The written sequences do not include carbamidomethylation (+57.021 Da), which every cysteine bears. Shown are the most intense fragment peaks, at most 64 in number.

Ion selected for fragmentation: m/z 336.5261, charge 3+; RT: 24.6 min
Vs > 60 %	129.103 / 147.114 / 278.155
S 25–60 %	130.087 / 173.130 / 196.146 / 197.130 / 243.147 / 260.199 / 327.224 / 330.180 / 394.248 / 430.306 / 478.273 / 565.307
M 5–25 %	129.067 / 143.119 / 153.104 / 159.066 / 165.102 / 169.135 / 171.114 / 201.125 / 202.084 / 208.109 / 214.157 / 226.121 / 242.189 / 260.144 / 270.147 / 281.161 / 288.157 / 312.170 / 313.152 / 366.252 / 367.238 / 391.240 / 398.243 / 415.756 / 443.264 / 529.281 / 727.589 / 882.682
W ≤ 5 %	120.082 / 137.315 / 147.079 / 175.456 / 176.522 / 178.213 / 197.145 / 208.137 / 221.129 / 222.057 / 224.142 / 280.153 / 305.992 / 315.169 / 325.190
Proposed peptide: KNSLSSIMK
Assignment confidence: 99%
Mods: none
Formula: C42H78N12O14S
Theoretical neutral mass: 1006.5481 Da
Intensity explained: 60%
Cleavages seen: 7 of 8
Protein: Tigger transposable element-derived protein 4 (TIGD4, Q8IY51)
Order taken from the database: K1-N2
Labelled peaks:
y1 147.114
y2 278.155
y3 391.240
y4 478.273
y5 565.307
b2 243.147
b3 330.180
b4 443.264
y1-H2O 129.103
y1-NH3 130.087
y2-H2O 260.144
b2-NH3 226.121
b3-H2O 312.170
b3-NH3 313.152
internal-SL-CO 173.130
internal-SL 201.125
internal-NS 202.084
internal-SLS-H2O 270.147
internal-SLS 288.157
internal-NSL 315.169

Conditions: The biological material was derived from Homo sapiens. Cleavage enzyme: trypsin. Tandem mass spectra were obtained by HCD.